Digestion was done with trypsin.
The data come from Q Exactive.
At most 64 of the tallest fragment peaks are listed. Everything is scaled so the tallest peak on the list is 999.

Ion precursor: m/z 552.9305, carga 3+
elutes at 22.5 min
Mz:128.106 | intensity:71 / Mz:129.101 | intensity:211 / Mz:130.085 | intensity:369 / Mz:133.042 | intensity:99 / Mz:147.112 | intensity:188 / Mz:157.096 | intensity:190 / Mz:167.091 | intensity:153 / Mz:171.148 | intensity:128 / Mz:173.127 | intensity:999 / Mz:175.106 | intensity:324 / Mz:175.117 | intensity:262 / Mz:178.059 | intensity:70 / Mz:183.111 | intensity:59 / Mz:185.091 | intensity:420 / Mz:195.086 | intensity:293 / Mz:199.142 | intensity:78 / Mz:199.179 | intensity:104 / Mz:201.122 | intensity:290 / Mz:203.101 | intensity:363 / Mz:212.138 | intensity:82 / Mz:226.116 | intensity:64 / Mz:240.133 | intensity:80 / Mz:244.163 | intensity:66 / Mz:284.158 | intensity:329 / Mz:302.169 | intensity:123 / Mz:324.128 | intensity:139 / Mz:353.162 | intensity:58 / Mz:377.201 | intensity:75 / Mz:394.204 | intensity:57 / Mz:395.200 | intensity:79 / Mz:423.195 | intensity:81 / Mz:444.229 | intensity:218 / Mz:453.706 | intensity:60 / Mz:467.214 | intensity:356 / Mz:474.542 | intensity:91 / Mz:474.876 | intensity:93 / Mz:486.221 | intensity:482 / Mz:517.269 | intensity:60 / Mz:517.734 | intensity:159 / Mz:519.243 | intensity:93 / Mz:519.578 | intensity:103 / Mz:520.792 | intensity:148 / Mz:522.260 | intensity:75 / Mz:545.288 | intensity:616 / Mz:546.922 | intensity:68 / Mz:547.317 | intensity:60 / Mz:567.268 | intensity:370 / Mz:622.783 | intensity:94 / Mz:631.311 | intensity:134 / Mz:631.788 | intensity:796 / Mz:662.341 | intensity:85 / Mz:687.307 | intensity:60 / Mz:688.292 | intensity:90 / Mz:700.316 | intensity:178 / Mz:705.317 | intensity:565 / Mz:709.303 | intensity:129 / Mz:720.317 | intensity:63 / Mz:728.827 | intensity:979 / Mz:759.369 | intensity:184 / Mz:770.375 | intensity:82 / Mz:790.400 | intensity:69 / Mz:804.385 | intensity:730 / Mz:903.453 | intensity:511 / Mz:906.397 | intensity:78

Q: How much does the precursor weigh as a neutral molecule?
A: It comes to 1655.770 Da, via (m/z − 1.00728) × 3.

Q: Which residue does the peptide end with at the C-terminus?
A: The residue is arginine (R).

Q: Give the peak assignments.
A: 175.12 [y1] | 394.20 [y6²⁺] | 517.73 [y8²⁺] | 567.27 [y9²⁺] | 631.79 [y10²⁺] | 700.32 [y11²⁺] | 467.21 [y11³⁺] | 728.83 [y12²⁺] | 486.22 [y12³⁺] | 519.24 [y13³⁺] | 201.12 [b2] | 395.20 [b4] | 770.38 [y6-NH3] | 622.78 [y10-H2O²⁺] | 720.32 [y12-NH3²⁺] | 183.11 [b2-H2O] | 240.13 [b3-H2O] | 173.13 [a2] | 546.92 [p-H2O³⁺] | 324.13 [int. GHE] | 423.20 [int. VGHE] | 133.04 [imm C(cam)] | 519.58 [y13³⁺ iso1]

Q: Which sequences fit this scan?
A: TVGHEVSC(cam)PEETRR
Match confidence: near certain
Alternative assignments: none close